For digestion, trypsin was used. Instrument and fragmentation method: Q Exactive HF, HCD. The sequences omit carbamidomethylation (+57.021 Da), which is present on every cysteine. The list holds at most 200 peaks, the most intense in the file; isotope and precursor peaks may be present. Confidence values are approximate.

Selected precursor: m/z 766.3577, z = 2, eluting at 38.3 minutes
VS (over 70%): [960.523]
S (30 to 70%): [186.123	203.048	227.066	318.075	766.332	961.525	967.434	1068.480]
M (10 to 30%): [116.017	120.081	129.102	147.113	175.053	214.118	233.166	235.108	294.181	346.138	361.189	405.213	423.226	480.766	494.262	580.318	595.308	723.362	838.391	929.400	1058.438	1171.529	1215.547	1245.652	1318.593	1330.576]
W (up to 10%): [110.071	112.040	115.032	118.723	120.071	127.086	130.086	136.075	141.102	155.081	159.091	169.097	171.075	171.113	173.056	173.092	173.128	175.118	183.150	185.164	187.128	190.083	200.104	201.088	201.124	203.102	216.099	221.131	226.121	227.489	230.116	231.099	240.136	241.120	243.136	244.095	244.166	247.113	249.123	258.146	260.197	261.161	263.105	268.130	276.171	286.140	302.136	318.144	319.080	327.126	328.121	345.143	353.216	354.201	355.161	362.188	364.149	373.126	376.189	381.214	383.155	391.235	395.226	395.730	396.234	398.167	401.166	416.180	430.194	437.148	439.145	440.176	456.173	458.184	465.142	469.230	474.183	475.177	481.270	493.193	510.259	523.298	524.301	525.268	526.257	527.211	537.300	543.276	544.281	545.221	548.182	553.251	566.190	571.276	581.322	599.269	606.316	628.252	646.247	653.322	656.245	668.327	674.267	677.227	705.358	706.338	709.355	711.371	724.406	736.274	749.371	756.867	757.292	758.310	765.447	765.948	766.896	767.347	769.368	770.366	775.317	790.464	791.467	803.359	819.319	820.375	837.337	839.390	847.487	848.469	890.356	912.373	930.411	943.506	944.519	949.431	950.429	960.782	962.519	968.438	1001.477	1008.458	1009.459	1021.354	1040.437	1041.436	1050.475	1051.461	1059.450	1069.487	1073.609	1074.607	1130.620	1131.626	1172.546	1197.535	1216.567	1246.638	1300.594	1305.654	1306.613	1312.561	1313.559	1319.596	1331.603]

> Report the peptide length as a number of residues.
13 amino acid residues.

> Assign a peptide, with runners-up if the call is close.
#1 NVFIECTGTDFTK, fairly high

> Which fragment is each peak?
a2 186.123 | imm. F 120.081 | b2 214.118 | y9 1058.438 | y1 147.113 | y11 1318.593 | b3 361.189 | y10 1171.529 | y1-H2O 129.102 | y8 929.400 | y11 isotope 1319.596 | y9 isotope 1059.450 | y7 769.368 | y6 668.327 | y9-H2O 1040.437 | y1-NH3 130.086 | y3 395.226 | y8 isotope 930.411 | b3 isotope 362.188 | y9-H2O isotope 1041.436 | y11-H2O 1300.594 | a2 isotope 187.128 | y7 isotope 770.366 | y4 510.259 | y7-H2O++ 376.189 | y8-NH3 912.373

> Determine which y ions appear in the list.
y1, y3, y4, y6, y7, y8, y9, y10 and y11.